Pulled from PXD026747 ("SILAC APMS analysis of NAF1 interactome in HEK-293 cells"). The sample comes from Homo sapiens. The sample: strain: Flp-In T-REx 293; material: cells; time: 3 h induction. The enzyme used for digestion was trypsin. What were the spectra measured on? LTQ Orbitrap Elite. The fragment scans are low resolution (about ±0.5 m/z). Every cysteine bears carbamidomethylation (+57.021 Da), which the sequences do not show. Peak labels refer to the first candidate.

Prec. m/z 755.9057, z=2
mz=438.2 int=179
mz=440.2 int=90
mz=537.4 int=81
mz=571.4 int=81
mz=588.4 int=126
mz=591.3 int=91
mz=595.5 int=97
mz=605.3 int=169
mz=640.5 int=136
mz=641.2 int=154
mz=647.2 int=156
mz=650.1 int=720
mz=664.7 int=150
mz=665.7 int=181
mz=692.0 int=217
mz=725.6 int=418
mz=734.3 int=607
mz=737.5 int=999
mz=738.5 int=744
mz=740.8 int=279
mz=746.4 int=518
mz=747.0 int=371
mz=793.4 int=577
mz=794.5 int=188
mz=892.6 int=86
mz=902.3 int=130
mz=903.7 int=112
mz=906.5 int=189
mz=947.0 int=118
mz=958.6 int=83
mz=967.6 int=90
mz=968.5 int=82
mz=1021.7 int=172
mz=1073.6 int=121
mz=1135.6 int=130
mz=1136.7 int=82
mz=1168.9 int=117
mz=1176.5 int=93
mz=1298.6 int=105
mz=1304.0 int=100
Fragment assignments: 650.1 -> y12++ | 793.4 -> y8 | 747.0 -> parent-H2O++ | 906.5 -> y9 | 794.5 -> y8 13C | 438.2 -> y4 | 1021.7 -> y10 | 605.3 -> b5 | 1135.6 -> y11 | 1073.6 -> b10 | 1298.6 -> y12 | 1136.7 -> y11 13C | 537.4 -> y5
Best match: VLYNDLGAQVTEGK[Label:2H(4)]
Confidence: high
Modifications: a SILAC label on K14
Molecular formula: C66H103[2H]4N17O23
Calculated monoisotopic mass: 1509.7977 Da
Mass error: -0.6 ppm
Explained intensity: 34%
Bond coverage: 7 of 13
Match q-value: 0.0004
Protein: Utrophin (UTRN, P46939)
Species: Homo sapiens